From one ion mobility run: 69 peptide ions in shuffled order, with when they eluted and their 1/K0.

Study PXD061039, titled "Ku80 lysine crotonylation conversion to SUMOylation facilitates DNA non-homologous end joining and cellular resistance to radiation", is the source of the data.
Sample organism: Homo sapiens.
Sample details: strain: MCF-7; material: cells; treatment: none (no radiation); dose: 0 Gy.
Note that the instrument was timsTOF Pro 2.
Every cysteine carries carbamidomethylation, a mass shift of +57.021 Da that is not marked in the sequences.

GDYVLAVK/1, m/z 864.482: 20.9 min, 1/K0 1.151
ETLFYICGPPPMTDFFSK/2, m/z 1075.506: 82.3 min, 1/K0 1.229
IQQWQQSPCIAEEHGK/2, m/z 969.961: 16.8 min, 1/K0 1.130
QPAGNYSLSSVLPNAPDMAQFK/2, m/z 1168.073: 67.4 min, 1/K0 1.255
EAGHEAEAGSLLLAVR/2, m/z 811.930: 36.5 min, 1/K0 1.082
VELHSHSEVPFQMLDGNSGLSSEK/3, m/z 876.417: 41.6 min, 1/K0 0.987
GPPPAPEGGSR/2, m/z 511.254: 1.9 min, 1/K0 0.812
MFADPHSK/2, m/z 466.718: 4.2 min, 1/K0 0.817
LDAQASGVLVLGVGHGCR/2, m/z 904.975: 38.6 min, 1/K0 1.238
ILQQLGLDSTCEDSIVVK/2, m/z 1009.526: 54.8 min, 1/K0 1.179
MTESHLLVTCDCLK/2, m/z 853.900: 28.0 min, 1/K0 1.125
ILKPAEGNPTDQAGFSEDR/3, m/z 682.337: 20.6 min, 1/K0 0.884
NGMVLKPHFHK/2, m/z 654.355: 6.4 min, 1/K0 0.970
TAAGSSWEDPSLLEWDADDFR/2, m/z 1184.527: 76.2 min, 1/K0 1.249
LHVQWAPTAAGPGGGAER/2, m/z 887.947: 25.9 min, 1/K0 1.116
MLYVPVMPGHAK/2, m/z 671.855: 34.1 min, 1/K0 1.011
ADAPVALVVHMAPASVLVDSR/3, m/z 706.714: 69.9 min, 1/K0 0.908
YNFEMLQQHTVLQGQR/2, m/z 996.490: 40.8 min, 1/K0 1.192
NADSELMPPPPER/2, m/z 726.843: 24.0 min, 1/K0 0.966
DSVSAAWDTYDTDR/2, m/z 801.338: 35.8 min, 1/K0 1.064
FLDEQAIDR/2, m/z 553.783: 24.7 min, 1/K0 0.882
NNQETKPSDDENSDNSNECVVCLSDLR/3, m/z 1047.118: 34.1 min, 1/K0 1.015
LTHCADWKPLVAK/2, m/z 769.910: 15.6 min, 1/K0 1.101
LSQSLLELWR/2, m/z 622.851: 63.6 min, 1/K0 0.936
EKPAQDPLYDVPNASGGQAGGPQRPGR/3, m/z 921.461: 21.6 min, 1/K0 1.002
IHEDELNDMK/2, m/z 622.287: 9.4 min, 1/K0 0.935
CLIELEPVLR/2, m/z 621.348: 58.4 min, 1/K0 0.935
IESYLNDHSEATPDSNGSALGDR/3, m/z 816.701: 24.8 min, 1/K0 0.943
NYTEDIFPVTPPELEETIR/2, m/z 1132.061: 76.7 min, 1/K0 1.249
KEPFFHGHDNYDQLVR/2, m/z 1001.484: 21.5 min, 1/K0 1.179
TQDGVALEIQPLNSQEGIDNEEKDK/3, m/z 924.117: 43.1 min, 1/K0 1.006
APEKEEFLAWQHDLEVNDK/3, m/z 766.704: 42.8 min, 1/K0 0.934
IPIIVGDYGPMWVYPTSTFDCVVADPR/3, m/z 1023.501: 84.8 min, 1/K0 1.036
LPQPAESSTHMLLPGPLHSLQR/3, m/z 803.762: 46.9 min, 1/K0 1.010
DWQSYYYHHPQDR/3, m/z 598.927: 17.7 min, 1/K0 0.884
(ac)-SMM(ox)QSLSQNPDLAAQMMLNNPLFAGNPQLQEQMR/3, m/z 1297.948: 77.2 min, 1/K0 1.187
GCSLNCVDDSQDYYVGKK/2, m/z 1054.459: 21.3 min, 1/K0 1.198
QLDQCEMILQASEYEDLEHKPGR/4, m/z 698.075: 46.3 min, 1/K0 0.936
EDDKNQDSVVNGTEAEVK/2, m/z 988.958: 12.5 min, 1/K0 1.147
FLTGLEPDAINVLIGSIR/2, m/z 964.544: 86.1 min, 1/K0 1.159
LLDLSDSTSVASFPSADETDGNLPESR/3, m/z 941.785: 63.0 min, 1/K0 1.014
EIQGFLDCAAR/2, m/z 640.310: 34.6 min, 1/K0 0.944
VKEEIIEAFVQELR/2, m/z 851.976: 68.7 min, 1/K0 1.127
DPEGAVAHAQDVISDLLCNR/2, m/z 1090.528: 76.6 min, 1/K0 1.283
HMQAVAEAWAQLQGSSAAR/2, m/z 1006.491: 43.1 min, 1/K0 1.169
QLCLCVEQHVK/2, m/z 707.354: 19.6 min, 1/K0 1.025
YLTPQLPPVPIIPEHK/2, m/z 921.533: 62.0 min, 1/K0 1.126
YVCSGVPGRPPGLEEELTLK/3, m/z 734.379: 44.8 min, 1/K0 0.912
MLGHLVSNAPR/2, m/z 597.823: 13.2 min, 1/K0 0.976
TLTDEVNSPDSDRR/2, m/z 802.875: 9.2 min, 1/K0 1.031
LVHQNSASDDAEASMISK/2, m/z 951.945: 12.2 min, 1/K0 1.164
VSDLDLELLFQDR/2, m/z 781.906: 75.9 min, 1/K0 1.033
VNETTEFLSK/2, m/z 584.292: 20.6 min, 1/K0 0.891
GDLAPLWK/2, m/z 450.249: 36.9 min, 1/K0 0.797
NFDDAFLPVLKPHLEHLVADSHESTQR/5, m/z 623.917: 58.6 min, 1/K0 0.905
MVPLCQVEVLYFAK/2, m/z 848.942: 74.0 min, 1/K0 1.125
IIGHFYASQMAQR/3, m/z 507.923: 21.4 min, 1/K0 0.788
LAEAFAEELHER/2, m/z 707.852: 28.3 min, 1/K0 1.053
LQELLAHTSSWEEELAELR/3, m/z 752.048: 69.2 min, 1/K0 0.939
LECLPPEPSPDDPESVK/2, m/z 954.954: 34.6 min, 1/K0 1.134
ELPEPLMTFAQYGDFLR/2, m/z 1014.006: 84.9 min, 1/K0 1.180
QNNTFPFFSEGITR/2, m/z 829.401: 60.2 min, 1/K0 1.072
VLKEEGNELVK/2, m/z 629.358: 9.1 min, 1/K0 0.969
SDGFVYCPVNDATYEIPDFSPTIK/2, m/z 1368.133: 75.8 min, 1/K0 1.350
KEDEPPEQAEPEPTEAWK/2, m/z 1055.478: 20.3 min, 1/K0 1.189
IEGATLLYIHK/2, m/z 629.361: 32.0 min, 1/K0 0.990
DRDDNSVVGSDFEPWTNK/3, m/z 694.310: 43.4 min, 1/K0 0.851
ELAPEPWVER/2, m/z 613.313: 35.8 min, 1/K0 0.934
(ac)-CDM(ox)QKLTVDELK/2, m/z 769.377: 35.7 min, 1/K0 1.041